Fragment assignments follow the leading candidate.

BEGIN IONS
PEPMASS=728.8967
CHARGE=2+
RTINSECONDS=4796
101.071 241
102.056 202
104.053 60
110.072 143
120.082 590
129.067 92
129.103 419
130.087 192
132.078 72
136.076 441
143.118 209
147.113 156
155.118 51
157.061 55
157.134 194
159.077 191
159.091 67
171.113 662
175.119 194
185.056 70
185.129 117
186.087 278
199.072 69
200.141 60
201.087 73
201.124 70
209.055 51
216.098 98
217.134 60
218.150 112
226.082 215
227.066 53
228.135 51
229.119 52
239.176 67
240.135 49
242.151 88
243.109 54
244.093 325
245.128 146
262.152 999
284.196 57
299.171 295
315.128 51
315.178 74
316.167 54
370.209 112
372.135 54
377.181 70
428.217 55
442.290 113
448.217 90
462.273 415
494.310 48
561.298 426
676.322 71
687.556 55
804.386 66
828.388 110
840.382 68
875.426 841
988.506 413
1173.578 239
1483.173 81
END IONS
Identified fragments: 175.119 y1 +R, 262.152 y2 +S, 377.181 y3 +D, 448.217 y4 +A, 561.298 y5 +L, 676.322 y6 +D, 804.386 y7 +Q, 875.426 y8 +A, 988.506 y9 +I, 1173.578 y11 +GQ, 171.113 b2 +VA, 284.196 b3 +L, 245.128 y2-NH3, 143.118 a2, 242.151 internal-ALG, 299.171 internal-LGQ, 315.128 internal-AQD, 370.209 internal-ALGQ, 428.217 internal-IAQD, 101.071 imm. Q
Plausible peptides:
#1 VALGQIAQDLADSR: almost certain
PTMs: none; Theoretical neutral mass: 1455.7682 Da; Cleavages seen: 11 of 13; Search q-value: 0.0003; Protein: Transglutaminase-like domain-containing protein (HMPREF9195_02335, A0AA87TDW8); Protein positions: 366-379; Precursor neutral mass: 1455.779 Da; Order taken from the database: V1-A2, G4-Q5

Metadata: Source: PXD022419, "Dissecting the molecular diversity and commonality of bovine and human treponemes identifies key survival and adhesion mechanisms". The digesting enzyme was trypsin. Instrument used: Q Exactive.